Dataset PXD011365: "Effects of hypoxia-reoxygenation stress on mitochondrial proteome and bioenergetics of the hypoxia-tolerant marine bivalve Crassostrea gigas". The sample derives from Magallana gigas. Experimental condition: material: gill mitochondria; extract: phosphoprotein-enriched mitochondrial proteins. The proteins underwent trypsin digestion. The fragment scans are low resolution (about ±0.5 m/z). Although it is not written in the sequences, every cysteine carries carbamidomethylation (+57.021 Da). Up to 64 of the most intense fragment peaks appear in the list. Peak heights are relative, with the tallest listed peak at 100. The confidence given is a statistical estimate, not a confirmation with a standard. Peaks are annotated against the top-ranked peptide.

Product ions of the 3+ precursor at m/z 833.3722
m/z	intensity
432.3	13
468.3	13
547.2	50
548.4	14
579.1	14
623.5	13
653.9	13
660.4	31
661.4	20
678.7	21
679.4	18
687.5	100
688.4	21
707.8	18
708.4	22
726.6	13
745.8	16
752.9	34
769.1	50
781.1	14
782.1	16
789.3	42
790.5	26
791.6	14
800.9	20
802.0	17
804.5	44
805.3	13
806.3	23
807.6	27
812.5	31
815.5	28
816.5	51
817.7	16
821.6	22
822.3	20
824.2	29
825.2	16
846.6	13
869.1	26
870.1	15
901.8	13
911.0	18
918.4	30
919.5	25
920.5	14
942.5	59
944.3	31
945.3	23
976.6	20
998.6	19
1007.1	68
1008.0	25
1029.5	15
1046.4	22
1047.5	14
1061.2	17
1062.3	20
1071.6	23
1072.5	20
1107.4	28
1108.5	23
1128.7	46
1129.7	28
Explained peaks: 432.3 (y3+), 547.2 (y4+), 660.4 (y5+), 789.3 (y6+), 918.4 (y7+), 1046.4 (y8+), 623.5 (y10++), 687.5 (y11++), 769.1 (y12++), 804.5 (y13++), 869.1 (y14++), 942.5 (y15++), 1007.1 (y16++), 1071.6 (y17++), 1128.7 (y18++), 752.9 (y18+++), 976.6 (b16++), 468.3 (b4-H2O+), 944.3 (b8-H2O+), 1107.4 (b9-H2O+), 548.4 (y4+ 13C), 790.5 (y6+ 13C), 945.3 (b8-H2O+ 13C), 1047.5 (y8+ 13C), 1108.5 (b9-H2O+ 13C)
Candidate peptides:
#1 ELNEEM[Oxidation]EAYKAQQEELDEQR (confidence 0.99)
Error: +1.3 ppm | Intensity explained: 52% | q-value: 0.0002 | Residues whose order the peaks leave open: E1-L2, A11-Q12, E18-R20